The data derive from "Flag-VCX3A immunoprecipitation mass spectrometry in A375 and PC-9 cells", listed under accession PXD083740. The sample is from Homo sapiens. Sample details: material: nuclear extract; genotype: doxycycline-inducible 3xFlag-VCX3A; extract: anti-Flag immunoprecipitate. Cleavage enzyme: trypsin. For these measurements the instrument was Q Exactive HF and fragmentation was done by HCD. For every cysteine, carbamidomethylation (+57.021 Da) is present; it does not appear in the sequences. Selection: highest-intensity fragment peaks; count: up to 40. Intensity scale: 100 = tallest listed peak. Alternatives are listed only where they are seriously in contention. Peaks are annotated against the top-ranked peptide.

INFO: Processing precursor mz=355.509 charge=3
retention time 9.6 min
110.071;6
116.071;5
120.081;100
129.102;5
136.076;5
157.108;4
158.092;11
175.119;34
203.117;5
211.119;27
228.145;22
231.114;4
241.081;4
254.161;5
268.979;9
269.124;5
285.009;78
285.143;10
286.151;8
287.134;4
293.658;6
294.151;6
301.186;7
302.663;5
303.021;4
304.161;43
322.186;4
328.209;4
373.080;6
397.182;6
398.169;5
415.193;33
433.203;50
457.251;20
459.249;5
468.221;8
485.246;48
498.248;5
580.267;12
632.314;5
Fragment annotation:
y1	175.12
y2	304.16
y3	433.20
y4	580.27
b2	228.15
b4	485.25
b5	632.31
y1-18	157.11
y1-17	158.09
y2-18	286.15
y2-17	287.13
y3-18	415.19
b2-17	211.12
b4-17	468.22
a3	328.21
a4	457.25
F immonium	120.08
Top hit: ARQEFEER (0.99)
PTMs: none; Chemical formula: C44H69N15O16; Calculated mass: 1063.5047 Da; Backbone bonds with an ion: 5 of 7; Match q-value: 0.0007; Taxon: Homo sapiens; Neutral mass: 1063.505 Da; Residues the ladder does not order: A1-R2, Q3-E4